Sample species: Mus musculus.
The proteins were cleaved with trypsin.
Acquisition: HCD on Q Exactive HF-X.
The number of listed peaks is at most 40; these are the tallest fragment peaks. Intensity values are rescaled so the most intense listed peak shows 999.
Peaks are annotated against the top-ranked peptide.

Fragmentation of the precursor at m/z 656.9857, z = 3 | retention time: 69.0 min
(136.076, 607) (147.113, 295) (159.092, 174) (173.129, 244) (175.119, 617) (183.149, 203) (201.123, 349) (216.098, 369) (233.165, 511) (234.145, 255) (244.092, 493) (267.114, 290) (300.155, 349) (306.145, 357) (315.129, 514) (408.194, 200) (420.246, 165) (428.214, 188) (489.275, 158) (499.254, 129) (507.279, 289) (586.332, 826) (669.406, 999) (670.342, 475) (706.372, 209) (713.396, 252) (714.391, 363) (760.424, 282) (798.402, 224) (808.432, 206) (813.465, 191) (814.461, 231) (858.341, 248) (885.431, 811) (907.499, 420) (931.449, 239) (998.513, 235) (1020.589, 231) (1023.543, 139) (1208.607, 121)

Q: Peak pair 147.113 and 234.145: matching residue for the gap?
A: A residue mass of 87.032, that of serine (S), matches the observed gap of 87.032.

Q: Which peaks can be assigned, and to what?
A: 147.113 = y1 | 234.145 = y2 | 420.246 = y4 | 507.279 = y5 | 670.342 = y6 | 798.402 = y7 | 885.431 = y8 | 998.513 = y9 | 244.092 = b2 | 315.129 = b3 | 428.214 = b4 | 499.254 = b5 | 858.341 = b8 | 1208.607 = y11-H2O | 216.098 = a2 | 173.129 = int LS-CO | 201.123 = int LS | 136.076 = imm(Y)

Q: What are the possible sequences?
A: NEALAEDDLLSQYSSVSK
Reliability: very strong, 99%
Could also be: none in contention